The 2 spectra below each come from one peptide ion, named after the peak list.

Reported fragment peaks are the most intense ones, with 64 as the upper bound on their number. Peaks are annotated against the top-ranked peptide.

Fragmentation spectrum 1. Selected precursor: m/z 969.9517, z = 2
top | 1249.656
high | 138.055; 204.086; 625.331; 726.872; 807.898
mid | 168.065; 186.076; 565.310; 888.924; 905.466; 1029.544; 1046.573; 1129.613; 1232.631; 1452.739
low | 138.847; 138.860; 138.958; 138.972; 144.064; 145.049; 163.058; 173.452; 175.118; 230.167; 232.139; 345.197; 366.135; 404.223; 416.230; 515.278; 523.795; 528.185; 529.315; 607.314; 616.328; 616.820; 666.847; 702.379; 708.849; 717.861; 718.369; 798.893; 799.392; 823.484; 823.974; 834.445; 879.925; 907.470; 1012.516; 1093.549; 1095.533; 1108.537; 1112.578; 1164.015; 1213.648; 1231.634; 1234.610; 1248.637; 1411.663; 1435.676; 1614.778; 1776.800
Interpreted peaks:
m/z 175.118: y1
m/z 232.139: y2
m/z 404.223: y4
m/z 702.379: y7
m/z 345.197: b1
m/z 416.230: b2
m/z 529.315: b3
m/z 138.055: oxonium HexNAc fragment
m/z 144.064: oxonium HexNAc fragment
m/z 168.065: oxonium HexNAc-2H2O
m/z 186.076: oxonium HexNAc-H2O
m/z 204.086: oxonium HexNAc
m/z 366.135: oxonium HexHexNAc
m/z 523.795: Y0^2+
m/z 528.185: oxonium Hex2HexNAc
m/z 625.331: Y1^2+
m/z 726.872: Y2^2+
m/z 807.898: Y3^2+
m/z 888.924: Y4^2+
m/z 1046.573: Y0
m/z 1249.656: Y1
m/z 1452.739: Y2
m/z 1614.778: Y3
m/z 230.167: tag ion
Rank 1: (+229.16)-DALN(+892.32)ATGR 0.90
Modifications: a TMT 6/10/11-plex tag on the N-terminus and an N-glycan of composition HexNAc2Hex3 on N4 | Molecular formula: C74[13C]4H132N15[15N]O40

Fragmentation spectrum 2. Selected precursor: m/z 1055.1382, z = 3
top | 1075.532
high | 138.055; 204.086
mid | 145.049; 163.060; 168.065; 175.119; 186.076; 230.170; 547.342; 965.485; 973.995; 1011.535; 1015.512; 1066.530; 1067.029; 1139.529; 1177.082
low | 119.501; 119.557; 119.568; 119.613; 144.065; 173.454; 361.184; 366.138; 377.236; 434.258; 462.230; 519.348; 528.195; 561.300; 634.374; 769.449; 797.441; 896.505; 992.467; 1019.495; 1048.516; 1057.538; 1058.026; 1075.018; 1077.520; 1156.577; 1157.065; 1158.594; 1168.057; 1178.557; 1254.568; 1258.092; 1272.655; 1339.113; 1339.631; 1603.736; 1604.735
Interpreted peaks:
m/z 175.119: y1
m/z 361.184: y3
m/z 462.230: y4
m/z 561.300: y5
m/z 377.236: b1
m/z 434.258: b2
m/z 547.342: b3
m/z 634.374: b4
m/z 797.441: b5
m/z 896.505: b6
m/z 1011.535: b7
m/z 1158.594: b8
m/z 1272.655: b9
m/z 519.348: a3
m/z 138.055: oxonium HexNAc fragment
m/z 144.065: oxonium HexNAc fragment
m/z 168.065: oxonium HexNAc-2H2O
m/z 186.076: oxonium HexNAc-H2O
m/z 204.086: oxonium HexNAc
m/z 366.138: oxonium HexHexNAc
m/z 528.195: oxonium Hex2HexNAc
m/z 973.995: Y0^2+
m/z 1075.532: Y1^2+
m/z 1177.082: Y2^2+
m/z 1258.092: Y3^2+
m/z 1339.113: Y4^2+
m/z 230.170: tag ion
Rank 1: (+229.16)-FGLSYVDFNN(+1216.42)VTADR 0.90
Modifications: a TMT 6/10/11-plex tag on the N-terminus and an N-glycan of composition HexNAc2Hex5 on N10 | Molecular formula: C131[13C]4H208N23[15N]O62

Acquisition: The sample comes from Arabidopsis thaliana. Quantitative proteomics of Arabidopsis thaliana seedlings comparing the gr1 mutant with wild type. Samples were TMT 6-plex labelled, pooled and fractionated by high pH reverse-phase HPLC, so each run is one fraction of the mixed sample. The digestion used trypsin. Setup: Q Exactive, HCD.